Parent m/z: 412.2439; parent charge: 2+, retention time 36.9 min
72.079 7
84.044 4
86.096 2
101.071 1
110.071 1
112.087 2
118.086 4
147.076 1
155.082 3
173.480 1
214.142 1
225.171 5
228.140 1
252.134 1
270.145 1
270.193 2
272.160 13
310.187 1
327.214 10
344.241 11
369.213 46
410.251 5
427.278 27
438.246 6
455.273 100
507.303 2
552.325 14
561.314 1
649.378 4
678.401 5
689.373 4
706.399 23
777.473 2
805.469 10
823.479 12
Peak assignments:
y1	118.086
y3	272.160
y4	369.213
b2	270.193
b3	327.214
b4	455.273
b4++	228.140
b5	552.325
b6	649.378
b7	706.399
b3-NH3	310.187
b4-NH3	438.246
b7-NH3	689.373
a4	427.278
a7	678.401
prec	823.479
int PG	155.082
int PPG	252.134
imm(V)	72.079
imm(Q-NH3)	84.044
imm(L/I)	86.096
imm(Q)	101.071
imm(R-NH3)	112.087
Rank 1: RLGQPPGV
P(correct): 99%
Theoretical neutral mass: 822.4712 Da; Bond coverage: 6 of 7; Source protein: Serine/threonine-protein phosphatase 6 regulatory subunit 1 (PPP6R1, Q9UPN7); Protein positions: 655-662; Protein's organism: Homo sapiens

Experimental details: The analysed material came from Homo sapiens. The sample: run type: fraction series; strain: SK-N-MC expressing HLA-A*02:01; material: cells; health: Ewing sarcoma; treatment: untreated; extract: HLA class I peptides (bb7.2 immunoprecipitation); fraction: 3. Data were acquired on peptides that had not been treated with a protease. Note that the instrument was Orbitrap Fusion.